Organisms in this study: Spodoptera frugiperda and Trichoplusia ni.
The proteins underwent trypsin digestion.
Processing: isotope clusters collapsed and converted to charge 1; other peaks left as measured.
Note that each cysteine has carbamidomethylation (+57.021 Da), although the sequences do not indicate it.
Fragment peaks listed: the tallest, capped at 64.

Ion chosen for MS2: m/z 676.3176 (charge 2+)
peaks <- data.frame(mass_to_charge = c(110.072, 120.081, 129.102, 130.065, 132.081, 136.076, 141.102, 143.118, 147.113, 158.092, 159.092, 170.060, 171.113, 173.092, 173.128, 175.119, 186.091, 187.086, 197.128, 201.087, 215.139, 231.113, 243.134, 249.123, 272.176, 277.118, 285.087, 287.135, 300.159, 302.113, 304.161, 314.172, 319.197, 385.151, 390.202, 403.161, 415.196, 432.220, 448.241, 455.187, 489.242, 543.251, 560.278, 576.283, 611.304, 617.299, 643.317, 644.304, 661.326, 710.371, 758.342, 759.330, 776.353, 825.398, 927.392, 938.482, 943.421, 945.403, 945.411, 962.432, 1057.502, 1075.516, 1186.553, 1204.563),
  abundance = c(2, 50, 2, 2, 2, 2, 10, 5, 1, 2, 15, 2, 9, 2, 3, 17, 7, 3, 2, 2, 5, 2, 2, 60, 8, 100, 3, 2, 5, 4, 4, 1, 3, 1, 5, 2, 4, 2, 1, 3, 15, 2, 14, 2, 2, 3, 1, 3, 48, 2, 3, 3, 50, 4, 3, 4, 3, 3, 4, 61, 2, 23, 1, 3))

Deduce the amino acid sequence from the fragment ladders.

Charge 2+ and m/z 676.3176 put the neutral mass of the precursor at 1350.621 Da.

Starting from water plus a proton (19.018), the y series reads from the C-terminus:
y1 175.119: +156.101 = R
y2 304.161: +129.042 = E
y3 432.220: +128.059 = Q
y4 489.242: +57.022 = G
y5 560.278: +71.036 = A
y6 661.326: +101.048 = T
y7 776.353: +115.027 = D
y8 962.432: +186.079 = W
y9 1075.516: +113.084 = L/I
y10 1204.563: +129.047 = E
Going from the last y ion to the whole peptide (MH+): 147.06 = F

b ladder, starting at 1.007 for a proton, read from the N-terminus:
b2 277.118: +276.111 = a gap that may be E + F (this step gives no order)
b3 390.202: +113.084 = L/I
b4 576.283: +186.081 = W

Peptide matched to the spectrum: FEIWDTAGQER, computed mass 1350.620 Da. The steps do not tell L from I, so the letters chosen there are not shown by the ladders.

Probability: 99%
Fragment ions: 175.119: y1; 304.161: y2; 432.220: y3; 489.242: y4; 560.278: y5; 661.326: y6; 776.353: y7; 962.432: y8; 1075.516: y9; 1204.563: y10; 277.118: b2; 390.202: b3; 576.283: b4; 158.092: y1-NH3; 287.135: y2-NH3; 415.196: y3-NH3; 543.251: y5-NH3; 643.317: y6-H2O; 644.304: y6-NH3; 758.342: y7-H2O; 759.330: y7-NH3; 945.403: y8-NH3; 1057.502: y9-H2O; 1186.553: y10-H2O; 249.123: a2; 173.092: int TA; 215.139: int EI-CO; 243.134: int EI; 302.113: int WD; 385.151: int WDT-H2O; 403.161: int WDT; 120.081: imm F; 159.092: imm W